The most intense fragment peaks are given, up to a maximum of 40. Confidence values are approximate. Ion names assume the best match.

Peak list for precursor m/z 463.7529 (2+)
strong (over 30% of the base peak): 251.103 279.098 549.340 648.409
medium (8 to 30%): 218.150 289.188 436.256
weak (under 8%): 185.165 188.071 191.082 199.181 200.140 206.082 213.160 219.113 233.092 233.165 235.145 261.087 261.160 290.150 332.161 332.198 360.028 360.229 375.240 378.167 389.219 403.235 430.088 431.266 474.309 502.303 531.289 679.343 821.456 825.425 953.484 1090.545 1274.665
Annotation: 185.165 [internal VL-CO], 200.140 [y2-H2O], 213.160 [internal VL], 218.150 [y2], 219.113 [internal FA], 233.165 [internal LF-CO], 251.103 [a2], 261.087 [b2-H2O], 261.160 [internal LF], 279.098 [b2], 289.188 [y3], 290.150 [internal FAA], 332.198 [internal LFA], 360.229 [internal VLF], 378.167 [b3], 403.235 [internal LFAA], 431.266 [internal VLFA], 436.256 [y4], 549.340 [y5], 648.409 [y6]
Proposed peptide: DYVLFAAK
Reliability: near certain
Alternatives: -
Mods: none; Molecular formula: C45H67N9O12; Share of listed intensity explained: 90%; Cleavages seen: 5 of 7; Source protein: Eukaryotic translation initiation factor 3 subunit C (NIP1, P32497); Protein positions: 673-680; Protein's organism: Saccharomyces cerevisiae; Measured neutral mass: 925.491 Da

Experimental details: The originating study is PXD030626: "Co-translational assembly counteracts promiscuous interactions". Sample from Saccharomyces cerevisiae. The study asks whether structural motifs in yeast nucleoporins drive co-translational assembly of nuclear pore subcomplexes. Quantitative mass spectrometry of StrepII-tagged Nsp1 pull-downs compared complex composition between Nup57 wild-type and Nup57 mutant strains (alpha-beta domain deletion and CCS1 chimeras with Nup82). Sample details: material: affinity pull-down eluate. The protease used was trypsin. For these measurements the instrument was Orbitrap Fusion Lumos. These are deconvoluted peaks, so an ion of higher charge, the precursor included, can appear at its 1+ m/z.